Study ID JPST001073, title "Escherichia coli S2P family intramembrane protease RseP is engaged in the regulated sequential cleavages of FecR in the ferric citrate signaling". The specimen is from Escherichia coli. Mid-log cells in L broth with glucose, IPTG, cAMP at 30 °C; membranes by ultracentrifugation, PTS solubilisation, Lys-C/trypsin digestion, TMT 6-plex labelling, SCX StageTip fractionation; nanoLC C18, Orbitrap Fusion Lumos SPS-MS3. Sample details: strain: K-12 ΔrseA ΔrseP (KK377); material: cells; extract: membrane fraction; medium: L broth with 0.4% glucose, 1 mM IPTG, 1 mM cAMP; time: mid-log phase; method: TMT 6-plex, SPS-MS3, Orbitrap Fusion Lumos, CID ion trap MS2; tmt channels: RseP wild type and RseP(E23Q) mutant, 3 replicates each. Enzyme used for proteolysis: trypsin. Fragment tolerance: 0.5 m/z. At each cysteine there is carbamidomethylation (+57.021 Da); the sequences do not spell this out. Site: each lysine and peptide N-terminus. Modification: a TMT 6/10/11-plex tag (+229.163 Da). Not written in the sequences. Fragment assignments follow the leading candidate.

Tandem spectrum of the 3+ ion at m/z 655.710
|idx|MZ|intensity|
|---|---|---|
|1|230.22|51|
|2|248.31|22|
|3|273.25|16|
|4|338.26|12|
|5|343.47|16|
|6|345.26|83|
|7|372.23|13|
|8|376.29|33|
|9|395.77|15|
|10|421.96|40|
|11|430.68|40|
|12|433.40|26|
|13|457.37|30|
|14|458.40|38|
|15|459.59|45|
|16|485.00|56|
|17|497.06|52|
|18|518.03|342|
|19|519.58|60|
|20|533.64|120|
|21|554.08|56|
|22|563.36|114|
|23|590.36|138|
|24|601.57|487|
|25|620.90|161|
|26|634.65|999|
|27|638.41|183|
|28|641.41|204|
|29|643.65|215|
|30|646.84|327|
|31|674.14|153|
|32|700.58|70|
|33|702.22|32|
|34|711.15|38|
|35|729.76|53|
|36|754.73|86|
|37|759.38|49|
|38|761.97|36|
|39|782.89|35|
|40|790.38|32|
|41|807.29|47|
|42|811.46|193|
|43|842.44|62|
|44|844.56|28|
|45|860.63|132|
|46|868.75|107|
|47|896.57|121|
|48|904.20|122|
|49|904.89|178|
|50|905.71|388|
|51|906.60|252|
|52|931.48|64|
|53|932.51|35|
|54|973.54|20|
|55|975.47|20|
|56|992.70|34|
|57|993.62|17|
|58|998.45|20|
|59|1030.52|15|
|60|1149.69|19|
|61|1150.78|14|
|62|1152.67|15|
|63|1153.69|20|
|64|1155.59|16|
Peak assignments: 811.46 -> y13++, 860.63 -> b6, 754.73 -> y12++, 345.26 -> b1, 842.44 -> b6-H2O, 497.06 -> y7++, 759.38 -> b5, 458.40 -> b2, 711.15 -> y11++, 992.70 -> y7, 790.38 -> y5-NH3, 973.54 -> b7, 993.62 -> y7 M+1, 1030.52 -> b8
ID: DLSDVTLGQFAGKR (highly likely)
Modified residues: only the fixed ones | Calculated monoisotopic mass: 1964.1097 Da | Cleavages seen: 7 of 13 | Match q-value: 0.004 | Measured neutral mass: 1964.108 Da